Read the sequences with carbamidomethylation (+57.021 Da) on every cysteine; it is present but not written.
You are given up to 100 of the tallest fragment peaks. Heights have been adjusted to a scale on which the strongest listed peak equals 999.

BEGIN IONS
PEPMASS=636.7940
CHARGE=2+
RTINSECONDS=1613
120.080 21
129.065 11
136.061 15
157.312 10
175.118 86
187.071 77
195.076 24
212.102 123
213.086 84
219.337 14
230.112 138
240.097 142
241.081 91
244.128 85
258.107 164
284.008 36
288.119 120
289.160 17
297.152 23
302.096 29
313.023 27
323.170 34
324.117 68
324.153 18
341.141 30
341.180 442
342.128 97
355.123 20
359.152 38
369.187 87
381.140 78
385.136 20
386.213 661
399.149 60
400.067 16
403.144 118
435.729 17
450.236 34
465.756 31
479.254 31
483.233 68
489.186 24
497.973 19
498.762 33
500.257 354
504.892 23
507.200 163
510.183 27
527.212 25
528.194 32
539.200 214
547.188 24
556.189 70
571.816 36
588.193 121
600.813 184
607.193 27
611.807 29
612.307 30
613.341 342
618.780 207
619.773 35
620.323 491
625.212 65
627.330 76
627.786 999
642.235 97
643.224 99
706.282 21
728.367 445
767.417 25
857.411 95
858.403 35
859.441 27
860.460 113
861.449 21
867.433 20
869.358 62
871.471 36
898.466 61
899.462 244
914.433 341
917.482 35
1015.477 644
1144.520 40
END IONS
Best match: QETGEDLNPNR 0.99
Mods: none | Mass error: -0.6 ppm | Intensity explained: 61% | Protein's organism: Homo sapiens | Order not shown by the fragments: none
Fragment assignments: 175.12 is y1, 187.07 is internal-GE, 212.10 is internal-NP, 230.11 is a2, 240.10 is b2-H2O, 241.08 is b2-NH3, 258.11 is b2, 288.12 is internal-ETG, 289.16 is y2, 302.10 is internal-GED, 341.14 is b3-H2O, 342.13 is b3-NH3, 359.15 is b3, 369.19 is y3-NH3, 386.21 is y3, 399.15 is b4-NH3, 403.14 is internal-TGED, 483.23 is y4-NH3, 500.26 is y4, 527.21 is b5-H2O, 528.19 is b5-NH3, 613.34 is y5, 627.79 is prec-H2O++, 642.24 is b6-H2O, 643.22 is b6-NH3, 728.37 is y6, 857.41 is y7, 869.36 is b8-H2O, 914.43 is y8, 1015.48 is y9, 1144.52 is y10

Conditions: The sample was prepared from Homo sapiens. Acquired with HCD fragmentation.